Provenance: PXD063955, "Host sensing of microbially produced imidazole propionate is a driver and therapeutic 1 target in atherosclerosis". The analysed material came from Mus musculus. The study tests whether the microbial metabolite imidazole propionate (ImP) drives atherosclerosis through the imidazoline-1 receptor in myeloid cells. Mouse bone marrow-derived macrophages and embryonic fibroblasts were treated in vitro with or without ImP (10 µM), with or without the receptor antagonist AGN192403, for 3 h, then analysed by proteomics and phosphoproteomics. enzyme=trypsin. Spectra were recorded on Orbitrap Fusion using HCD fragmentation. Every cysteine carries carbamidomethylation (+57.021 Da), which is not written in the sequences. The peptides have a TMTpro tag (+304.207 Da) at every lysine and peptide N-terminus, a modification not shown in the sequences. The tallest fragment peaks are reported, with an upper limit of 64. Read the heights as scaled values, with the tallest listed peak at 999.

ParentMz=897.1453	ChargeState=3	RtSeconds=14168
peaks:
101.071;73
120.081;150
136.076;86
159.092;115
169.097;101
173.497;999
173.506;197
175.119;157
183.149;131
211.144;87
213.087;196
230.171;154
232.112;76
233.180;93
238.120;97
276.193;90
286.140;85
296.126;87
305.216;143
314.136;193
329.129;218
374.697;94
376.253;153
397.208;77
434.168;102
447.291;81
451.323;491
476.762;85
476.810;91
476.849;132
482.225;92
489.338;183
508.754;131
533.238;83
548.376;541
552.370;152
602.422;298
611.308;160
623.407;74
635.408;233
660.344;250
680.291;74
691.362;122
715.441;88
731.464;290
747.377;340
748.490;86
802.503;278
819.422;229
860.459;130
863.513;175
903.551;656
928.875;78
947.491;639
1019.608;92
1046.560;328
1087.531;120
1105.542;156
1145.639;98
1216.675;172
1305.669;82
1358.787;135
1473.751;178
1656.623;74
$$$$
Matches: {"ALLEATPDTPACVVSLSGNQSVR": "almost certain"}
PTMs: only the fixed ones
Precursor mass error: +2.4 ppm
Intensity explained: 43%
Bond coverage: 15 of 22
Source protein: ATP-dependent 6-phosphofructokinase, liver type (Pfkl, P12382)
Organism: Mus musculus
Measured neutral mass: 2688.414 Da
Residues the ladder does not order: P7-T9, P10-A11, G18-V22
Fragment matches:
101.071	imm Q
175.119	y1
296.126	TPD-H2O internal
305.216	cleaved tag
314.136	TPD internal
329.129	PAC internal
376.253	b1
482.225	PDTPA internal
489.338	b2
602.422	b3
660.344	y6
731.464	b4
747.377	y7
802.503	b5
860.459	y8
903.551	b6
947.491	y9
1046.560	y10
1145.639	y11
1216.675	b9
1305.669	y12
1473.751	y14